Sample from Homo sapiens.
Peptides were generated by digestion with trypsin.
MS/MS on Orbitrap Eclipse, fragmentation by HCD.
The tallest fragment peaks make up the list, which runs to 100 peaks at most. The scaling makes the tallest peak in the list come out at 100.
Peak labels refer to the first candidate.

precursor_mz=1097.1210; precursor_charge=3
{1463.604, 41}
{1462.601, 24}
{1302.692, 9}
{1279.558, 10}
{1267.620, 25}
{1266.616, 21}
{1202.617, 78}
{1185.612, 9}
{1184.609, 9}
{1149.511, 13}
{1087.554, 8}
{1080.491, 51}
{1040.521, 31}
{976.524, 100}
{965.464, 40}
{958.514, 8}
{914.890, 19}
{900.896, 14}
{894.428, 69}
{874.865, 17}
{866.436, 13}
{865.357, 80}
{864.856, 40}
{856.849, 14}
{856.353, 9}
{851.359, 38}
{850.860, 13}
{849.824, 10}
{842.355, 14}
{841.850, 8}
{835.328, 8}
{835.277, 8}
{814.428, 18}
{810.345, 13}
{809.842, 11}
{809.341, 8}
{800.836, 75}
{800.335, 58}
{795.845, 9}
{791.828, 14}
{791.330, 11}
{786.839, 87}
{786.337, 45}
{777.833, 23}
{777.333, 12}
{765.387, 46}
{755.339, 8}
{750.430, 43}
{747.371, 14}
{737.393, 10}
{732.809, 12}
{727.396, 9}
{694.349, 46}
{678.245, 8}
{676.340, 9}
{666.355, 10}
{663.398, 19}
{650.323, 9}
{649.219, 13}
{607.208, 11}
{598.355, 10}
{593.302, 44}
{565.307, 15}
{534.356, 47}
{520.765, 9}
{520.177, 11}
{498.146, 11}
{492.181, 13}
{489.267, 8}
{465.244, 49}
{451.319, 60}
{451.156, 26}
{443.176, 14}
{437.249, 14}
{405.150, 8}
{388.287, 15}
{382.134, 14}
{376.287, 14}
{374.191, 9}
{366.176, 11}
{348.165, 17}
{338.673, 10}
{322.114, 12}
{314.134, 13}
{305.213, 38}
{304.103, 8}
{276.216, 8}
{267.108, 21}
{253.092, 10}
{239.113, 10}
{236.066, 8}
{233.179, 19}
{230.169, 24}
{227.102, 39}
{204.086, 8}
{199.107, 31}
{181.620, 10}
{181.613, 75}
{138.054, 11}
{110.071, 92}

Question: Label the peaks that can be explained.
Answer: 451.319 is y1+, 598.355 is y2+, 727.396 is y3+, 814.428 is y4+, 1040.521 is y6+, 520.765 is y6++, 1266.616 is y8+, 465.244 is b1+, 593.302 is b2+, 694.349 is b3+, 765.387 is b4+, 894.428 is b5+, 965.464 is b6+, 1080.491 is b7+, 534.356 is y2-CH4SO+, 663.398 is y3-CH4SO+, 750.430 is y4-CH4SO+, 976.524 is y6-CH4SO+, 1202.617 is y8-CH4SO+, 676.340 is b3-H2O+, 747.371 is b4-H2O+, 1149.511 is b8-H3PO4+, 437.249 is a1+, 565.307 is a2+, 666.355 is a3+, 737.393 is a4+, 866.436 is a5+, 314.134 is internal PES, 348.165 is internal HEV-H2O, 366.176 is internal HEV, 382.134 is internal DHE, 443.176 is internal EPES, 110.071 is immonium H, 305.213 is tag ion, 1267.620 is y8+ 13C

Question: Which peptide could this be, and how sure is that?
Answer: [+304.2071]-C[+57.0215]QTAEADS[+79.9663]ES[+79.9663]DHEVPEPESEM[+15.9949]K[+304.2071]
Assignment confidence: 99%
Close rivals: none in contention

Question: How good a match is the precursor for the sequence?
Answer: Computed m/z 1097.1197, giving +1.1 ppm error.

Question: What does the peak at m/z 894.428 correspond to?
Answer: You are looking at b5+ at m/z 894.428, which corresponds to the first 5 residues (CQTAE), charge 1+.

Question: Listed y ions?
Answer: y1, y2, y3, y4, y6 and y8.